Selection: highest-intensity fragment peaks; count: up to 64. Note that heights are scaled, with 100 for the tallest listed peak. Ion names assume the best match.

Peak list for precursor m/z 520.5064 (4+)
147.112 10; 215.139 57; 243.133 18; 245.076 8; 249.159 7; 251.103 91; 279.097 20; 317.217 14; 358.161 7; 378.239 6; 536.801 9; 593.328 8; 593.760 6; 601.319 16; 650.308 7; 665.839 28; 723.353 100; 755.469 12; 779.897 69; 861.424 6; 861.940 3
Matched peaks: 147.112 [y(1)], 317.217 [y(3)], 593.328 [y(5)], 536.801 [y(9)^2], 601.319 [y(10)^2], 665.839 [y(11)^2], 723.353 [y(12)^2], 779.897 [y(13)^2], 861.424 [y(14)^2], 243.133 [b(2)], 358.161 [b(3)], 215.139 [a(2)], 245.076 [int(ED)], 251.103 [int(DY-CO)], 279.097 [int(DY)]
Possible peptides: {"LEDYLDEESRVHFEGLK": "very high"}
Modified residues: none
Molecular formula: C92H139N23O32
Theoretical neutral mass: 2077.9956 Da
Mass error: +0.4 ppm
Matched intensity: 92%
Bonds covered: 10 of 16
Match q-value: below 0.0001
Protein: Histidine--tRNA ligase (hisS, Q88PJ6)
Position in protein: 226-242
Species: Pseudomonas putida
Measured neutral mass: 2077.996 Da
Residues whose order the peaks leave open: L1-E2, S9-H12, F13-E14, G15-L16

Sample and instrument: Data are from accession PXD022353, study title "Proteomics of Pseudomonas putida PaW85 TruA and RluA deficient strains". The sample is from Pseudomonas putida KT2440. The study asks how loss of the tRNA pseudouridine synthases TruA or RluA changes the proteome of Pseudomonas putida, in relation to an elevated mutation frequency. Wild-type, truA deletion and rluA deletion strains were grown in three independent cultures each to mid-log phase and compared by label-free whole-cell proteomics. Sample details: strain: PaW85 (KT2440 isogenic); material: whole cells; genotype: wild type; medium: M9 glucose + casamino acids; time: mid-log phase. Protease used: trypsin. Mass spectrometer used: LTQ Orbitrap XL.